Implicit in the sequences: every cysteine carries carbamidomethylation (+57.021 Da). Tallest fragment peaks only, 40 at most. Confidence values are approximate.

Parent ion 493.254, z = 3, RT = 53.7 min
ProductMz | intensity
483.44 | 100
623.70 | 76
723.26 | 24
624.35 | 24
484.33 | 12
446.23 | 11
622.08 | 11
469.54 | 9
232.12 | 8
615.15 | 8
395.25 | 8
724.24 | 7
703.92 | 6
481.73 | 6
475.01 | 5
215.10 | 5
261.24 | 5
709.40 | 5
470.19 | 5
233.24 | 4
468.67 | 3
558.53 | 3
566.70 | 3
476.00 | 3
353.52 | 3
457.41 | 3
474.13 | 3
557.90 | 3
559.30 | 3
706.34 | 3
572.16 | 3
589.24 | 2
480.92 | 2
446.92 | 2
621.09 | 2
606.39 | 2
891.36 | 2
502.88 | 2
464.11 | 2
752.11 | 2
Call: ACNQLGQFLQHR(+6) (99%)
Modified residues: a heavy SILAC label on R12
Chemical formula: C56[13C]6H98N22O18S
Calculated monoisotopic mass: 1476.7351 Da
Intensity explained: 30%
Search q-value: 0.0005
Explained peaks: b2 = 232.12 | y3 or y7(2+) = 446.23 | y11(3+) = 469.54 | b4 = 474.13 | y10(2+) = 623.70 | y11(2+) = 703.92 | y5 = 706.34 | y7 = 891.36

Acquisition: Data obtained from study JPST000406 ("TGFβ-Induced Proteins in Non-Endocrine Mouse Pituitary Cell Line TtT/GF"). Biological source: Mus musculus. Recorded for this sample: strain: TtT/GF; material: cultured cells; silac mix: vehicle (light) and SB431542 TGFβ receptor I inhibitor (heavy); fraction: fraction 22. Peptides were generated by digestion with trypsin. Recorded on LTQ Orbitrap. Fragment masses are of low resolution, good to about 0.5 m/z.